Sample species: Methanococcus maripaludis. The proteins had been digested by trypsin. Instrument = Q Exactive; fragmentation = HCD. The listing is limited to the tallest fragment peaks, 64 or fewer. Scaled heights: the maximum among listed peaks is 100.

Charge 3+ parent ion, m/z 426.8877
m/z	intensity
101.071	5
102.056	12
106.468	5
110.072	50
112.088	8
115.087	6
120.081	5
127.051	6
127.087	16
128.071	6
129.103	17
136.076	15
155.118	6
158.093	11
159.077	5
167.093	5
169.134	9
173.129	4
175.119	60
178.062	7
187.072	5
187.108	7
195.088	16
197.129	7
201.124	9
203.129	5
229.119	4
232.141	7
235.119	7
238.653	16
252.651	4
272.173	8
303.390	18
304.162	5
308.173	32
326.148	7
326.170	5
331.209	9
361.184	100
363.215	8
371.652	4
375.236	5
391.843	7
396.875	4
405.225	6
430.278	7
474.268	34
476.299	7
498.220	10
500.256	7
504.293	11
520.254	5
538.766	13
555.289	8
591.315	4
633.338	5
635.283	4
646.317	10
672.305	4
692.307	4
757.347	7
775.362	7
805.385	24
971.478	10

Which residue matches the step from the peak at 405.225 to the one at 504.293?
Subtraction gives 99.068, which matches the residue mass of valine (V) (99.068).

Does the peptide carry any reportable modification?
No, none.

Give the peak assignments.
175.119 is y1 +R; 304.162 is y2 +E; 361.184 is y3 +G; 474.268 is y4 +I; 646.317 is y6 +GD; 775.362 is y7 +E; 971.478 is y9 +PV; 308.173 is b3 +LGH; 405.225 is b4 +P; 504.293 is b5 +V; 252.651 is b5²⁺; 633.338 is b6 +E; 805.385 is b8 +GD; 158.093 is y1-NH3; 757.347 is y7-H2O; 476.299 is a5; 159.077 is EG-CO internal; 167.093 is GH-CO internal; 169.134 is PV-CO internal; 187.072 is EG internal; 195.088 is GH internal; 197.129 is PV internal; 201.124 is VE-CO internal; 229.119 is VE internal; 235.119 is HP internal; 326.170 is PVE internal; 498.220 is PVEGD internal; 102.056 is E immonium; 110.072 is H immonium; 112.088 is R-NH3 immonium

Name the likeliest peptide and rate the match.
LGHPVEGDIGER
Posterior probability: 0.99

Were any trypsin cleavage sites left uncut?
Missed cleavages: none.

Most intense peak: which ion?
You are looking at y3 at m/z 361.184, which corresponds to the last 3 residues (GER), charge 1+.

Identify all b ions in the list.
b3, b4, b5, b6 and b8.

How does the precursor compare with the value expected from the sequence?
theoretical_mz=426.8861; error=+3.8 ppm.